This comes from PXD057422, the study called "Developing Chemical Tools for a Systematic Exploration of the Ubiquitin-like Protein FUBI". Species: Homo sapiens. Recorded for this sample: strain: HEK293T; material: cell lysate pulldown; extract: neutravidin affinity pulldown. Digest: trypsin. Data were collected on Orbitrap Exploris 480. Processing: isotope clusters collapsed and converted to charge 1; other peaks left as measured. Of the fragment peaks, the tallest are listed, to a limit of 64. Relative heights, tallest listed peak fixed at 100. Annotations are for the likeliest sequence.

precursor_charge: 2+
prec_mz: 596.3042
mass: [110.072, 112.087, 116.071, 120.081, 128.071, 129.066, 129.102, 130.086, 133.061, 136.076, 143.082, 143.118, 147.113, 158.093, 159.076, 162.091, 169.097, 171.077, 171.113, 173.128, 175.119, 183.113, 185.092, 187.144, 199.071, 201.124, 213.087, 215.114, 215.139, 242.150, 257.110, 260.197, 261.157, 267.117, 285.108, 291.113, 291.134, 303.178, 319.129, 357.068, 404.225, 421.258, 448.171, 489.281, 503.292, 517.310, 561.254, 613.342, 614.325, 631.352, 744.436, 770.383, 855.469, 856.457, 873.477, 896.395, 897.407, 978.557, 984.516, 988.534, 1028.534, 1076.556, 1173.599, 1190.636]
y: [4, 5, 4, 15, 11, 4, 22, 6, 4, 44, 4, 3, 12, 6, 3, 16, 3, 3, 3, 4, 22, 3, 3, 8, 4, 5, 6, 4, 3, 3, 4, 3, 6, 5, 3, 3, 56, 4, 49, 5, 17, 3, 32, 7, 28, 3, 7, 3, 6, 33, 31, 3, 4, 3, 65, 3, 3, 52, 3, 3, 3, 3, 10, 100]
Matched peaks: 873.477 (y8), 291.134 (a2), 319.129 (b2), 136.076 (Imm-Y), 631.352 (y6), 448.171 (b3), 744.436 (y7), 503.292 (y5), 175.119 (y1), 404.225 (y4), 162.091 (a1), 561.254 (b4), 614.325 (y6-NH3), 158.093 (y1-NH3), 201.124 (VT internal), 112.087 (Imm-R-NH3), 173.128 (VT-CO internal), 129.066 (AG internal), 303.178 (y3), 855.469 (y8-H2O), 215.114 (y2-NH3), 183.113 (VT-H2O internal), 984.516 (y9-H2O), 856.457 (y8-NH3), 242.150 (LQ internal), 613.342 (y6-H2O)
Peptide: (+26.02)-YEELQVTAGR [moderate]
Observed mass: 1190.594 Da